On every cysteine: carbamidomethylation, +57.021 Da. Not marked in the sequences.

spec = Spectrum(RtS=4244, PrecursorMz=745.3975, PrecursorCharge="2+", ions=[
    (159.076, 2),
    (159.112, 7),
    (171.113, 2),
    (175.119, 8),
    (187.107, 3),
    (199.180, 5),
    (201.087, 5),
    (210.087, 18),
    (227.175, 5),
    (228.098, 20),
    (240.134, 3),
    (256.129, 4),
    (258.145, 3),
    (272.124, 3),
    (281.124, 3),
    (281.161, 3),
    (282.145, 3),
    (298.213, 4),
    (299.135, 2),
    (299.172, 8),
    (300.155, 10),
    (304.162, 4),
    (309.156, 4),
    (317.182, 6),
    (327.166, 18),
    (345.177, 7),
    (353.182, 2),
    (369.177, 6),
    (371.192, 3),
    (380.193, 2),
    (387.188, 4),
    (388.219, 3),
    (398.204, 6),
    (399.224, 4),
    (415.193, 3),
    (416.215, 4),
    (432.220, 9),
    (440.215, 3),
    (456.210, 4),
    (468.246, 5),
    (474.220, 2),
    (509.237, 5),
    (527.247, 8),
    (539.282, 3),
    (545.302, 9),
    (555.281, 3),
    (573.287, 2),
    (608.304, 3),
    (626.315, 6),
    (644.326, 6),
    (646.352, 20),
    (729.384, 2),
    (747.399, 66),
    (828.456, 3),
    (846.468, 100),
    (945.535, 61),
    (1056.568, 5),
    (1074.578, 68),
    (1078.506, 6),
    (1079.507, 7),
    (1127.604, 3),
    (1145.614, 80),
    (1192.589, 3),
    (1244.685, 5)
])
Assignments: 159.076 = b2, 159.112 = int. SV-CO, 171.113 = int. VA, 175.119 = y1, 187.107 = int. SV, 201.087 = int. AQ[Deamidated], 228.098 = b3-H2O, 240.134 = int. SVA-H2O, 258.145 = int. SVA, 300.155 = int. VAQ[Deamidated], 304.162 = y2, 317.182 = a4, 327.166 = b4-H2O, 345.177 = b4, 353.182 = int. LQE-H2O, 371.192 = int. LQE, 387.188 = int. SVAQ[Deamidated], 388.219 = a5, 398.204 = b5-H2O, 399.224 = int. VAQ[Deamidated]V, 415.193 = y3-NH3, 416.215 = b5, 432.220 = y3, 527.247 = b6-H2O, 545.302 = y4, 626.315 = b7-H2O, 644.326 = b7, 646.352 = y5, 729.384 = y6-H2O, 747.399 = y6, 828.456 = y7-H2O, 846.468 = y7, 945.535 = y8, 1056.568 = y9-H2O, 1074.578 = y9, 1127.604 = y10-H2O, 1145.614 = y10, 1244.685 = y11
Proposed peptide: ASSVAQ[Deamidated]VVTTLQER
Probability: 99%
Other possibilities: nothing close
Modified residues: deamidation on Q6 | Calculated monoisotopic mass: 1488.7784 Da | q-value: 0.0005 | Observed mass: 1488.780 Da | Order not fixed by the main ion series: A1-S2

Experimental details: The sample derives from Lathyrus oleraceus. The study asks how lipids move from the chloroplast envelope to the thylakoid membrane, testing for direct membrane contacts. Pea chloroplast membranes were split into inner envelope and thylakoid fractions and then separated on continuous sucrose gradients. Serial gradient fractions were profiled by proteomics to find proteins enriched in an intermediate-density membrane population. The sample: material: chloroplast membrane fraction; extract: sucrose gradient membrane fraction, in-gel tryptic digest. Proteins were proteolysed with trypsin. Spectrometer: Orbitrap Eclipse.